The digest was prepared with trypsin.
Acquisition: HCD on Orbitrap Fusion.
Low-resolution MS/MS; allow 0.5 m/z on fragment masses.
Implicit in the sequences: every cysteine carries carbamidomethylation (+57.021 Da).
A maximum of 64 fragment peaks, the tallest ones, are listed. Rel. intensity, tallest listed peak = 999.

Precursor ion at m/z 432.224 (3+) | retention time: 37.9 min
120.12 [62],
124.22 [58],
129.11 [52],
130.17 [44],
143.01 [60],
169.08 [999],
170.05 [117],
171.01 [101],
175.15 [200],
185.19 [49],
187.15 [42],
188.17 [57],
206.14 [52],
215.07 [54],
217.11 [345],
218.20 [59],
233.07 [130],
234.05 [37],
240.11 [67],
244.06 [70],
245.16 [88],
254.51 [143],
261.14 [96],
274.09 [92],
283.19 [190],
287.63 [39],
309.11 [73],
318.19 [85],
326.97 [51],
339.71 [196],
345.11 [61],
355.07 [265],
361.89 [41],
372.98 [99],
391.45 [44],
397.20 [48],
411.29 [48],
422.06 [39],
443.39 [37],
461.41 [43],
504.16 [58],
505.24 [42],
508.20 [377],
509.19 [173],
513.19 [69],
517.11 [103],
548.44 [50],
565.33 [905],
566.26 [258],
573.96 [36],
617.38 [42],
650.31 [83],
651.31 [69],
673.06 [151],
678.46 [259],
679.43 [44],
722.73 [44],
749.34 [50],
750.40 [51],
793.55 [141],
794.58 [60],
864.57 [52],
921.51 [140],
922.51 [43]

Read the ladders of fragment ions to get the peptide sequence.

Precursor m/z 432.224 at 3+ works out to 1293.650 Da neutral mass.

For the y series, read from the C-terminus and start from water plus a proton (19.018):
y1 175.15: +156.13 = R
y2 274.09: +98.94 = V
y3 411.29: +137.20 = H
y4 508.20: +96.91 = P
y5 565.33: +57.13 = G
y6 678.46: +113.13 = L/I
y7 793.55: +115.09 = D
y8 864.57: +71.02 = A
y9 921.51: +56.94 = G
From the end of the y ladder to the whole peptide (MH+): 373.15 = a gap, not read here

b-ion ladder, read starting at the N-terminus, from a single proton (1.007):
b2 245.16: +244.15 = possibly D + E, or F + P, or L/I + M, or M(+15.99) + P (order not shown)
b? 617.38: +372.22 = a mass that would fit W + W

b 245.16 plus y 921.51 differs from the neutral mass plus two protons by 128.99 = E

Partial sequence: <gap 244.15>EGADLGPHVR. L is written for L/I.

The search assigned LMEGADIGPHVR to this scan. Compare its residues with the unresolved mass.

The gap of 244.15 is LM, calculated 244.125.
Total: 1293.650 Da calculated, 1293.650 Da from the precursor.

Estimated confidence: 0.99
Interpreted peaks: 175.15 [y1], 206.14 [y3(2+)], 217.11 [a2], 245.16 [b2], 274.09 [y2], 283.19 [y5(2+) or y8-H2O(3+)], 309.11 [b6(2+)], 339.71 [y6(2+)], 397.20 [y7(2+)], 411.29 [y3], 461.41 [y9(2+)], 508.20 [y4], 509.19 [y4 iso1], 565.33 [y5], 566.26 [y5 iso1], 617.38 [b6], 678.46 [y6], 679.43 [y6 iso1], 793.55 [y7], 794.58 [y7 iso1], 864.57 [y8], 921.51 [y9], 922.51 [y9 iso1]